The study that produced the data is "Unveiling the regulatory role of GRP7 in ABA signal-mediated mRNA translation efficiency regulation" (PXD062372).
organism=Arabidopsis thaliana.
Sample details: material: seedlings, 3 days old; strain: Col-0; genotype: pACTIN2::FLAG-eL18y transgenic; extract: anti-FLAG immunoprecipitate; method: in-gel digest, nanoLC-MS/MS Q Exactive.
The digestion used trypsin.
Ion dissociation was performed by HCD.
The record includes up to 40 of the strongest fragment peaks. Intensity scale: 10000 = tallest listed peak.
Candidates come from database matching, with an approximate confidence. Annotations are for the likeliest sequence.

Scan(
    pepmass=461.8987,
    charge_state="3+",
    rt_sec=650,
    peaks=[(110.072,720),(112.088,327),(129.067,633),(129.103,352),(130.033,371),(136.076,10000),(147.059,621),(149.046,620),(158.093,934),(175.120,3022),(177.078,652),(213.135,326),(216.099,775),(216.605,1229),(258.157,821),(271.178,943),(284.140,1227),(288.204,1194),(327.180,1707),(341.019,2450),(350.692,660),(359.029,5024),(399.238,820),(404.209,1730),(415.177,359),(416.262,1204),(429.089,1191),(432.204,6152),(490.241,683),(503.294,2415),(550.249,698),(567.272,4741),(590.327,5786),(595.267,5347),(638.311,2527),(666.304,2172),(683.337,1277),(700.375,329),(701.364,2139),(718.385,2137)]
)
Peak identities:
112.088  immonium R-NH3
136.076  immonium Y
158.093  y1-NH3
175.120  y1
216.099  int(QS)
216.605  b3(2+)
258.157  b2
271.178  y2-NH3
288.204  y2
350.692  y6-H2O(2+)
399.238  y3-NH3
404.209  a3
415.177  b3-NH3
416.262  y3
432.204  b3
503.294  y4
567.272  a4
590.327  y5
595.267  b4
638.311  a5
666.304  b5
700.375  y6-H2O
701.364  y6-NH3
718.385  y6
Match: RTC[Propionamide]YAQSSQIR, 0.90
Calculated monoisotopic mass: 1382.6725 Da; Precursor mass error: +1.3 ppm; Matched intensity: 76%; Backbone bonds with an ion: 9 of 10; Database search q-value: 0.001; Stretches of unproven order: R1-T2